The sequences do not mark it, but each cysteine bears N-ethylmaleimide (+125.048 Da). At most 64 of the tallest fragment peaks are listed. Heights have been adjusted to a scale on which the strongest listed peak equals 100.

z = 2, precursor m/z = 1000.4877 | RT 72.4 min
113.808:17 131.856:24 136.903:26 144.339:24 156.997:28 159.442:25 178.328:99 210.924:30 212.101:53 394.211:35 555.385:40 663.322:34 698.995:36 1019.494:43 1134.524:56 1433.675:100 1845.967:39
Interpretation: NPNLQWLDLQDNTATEK
Assignment confidence: highly likely, 90%
Mods: none; Mass error: -1.9 ppm; Bonds covered: 5 of 16; Measured neutral mass: 1998.961 Da; Residues whose order the peaks leave open: N1-P2, N3-Q5, W6-L7, L9-D11, N12-K17
Matched peaks:
663.322: y6
1019.494: y9 +LQD
1134.524: y10 +D
1433.675: y12 +WL
212.101: b2 +NP

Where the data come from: Species listed for the study: Yarrowia lipolytica and Rhodotorula toruloides. Recorded for this sample: strain: IFO0880; material: cells; method: label-free data-dependent acquisition, Orbitrap Fusion Lumos. The protein sample was treated with trypsin for digestion. How were the ions fragmented? By HCD.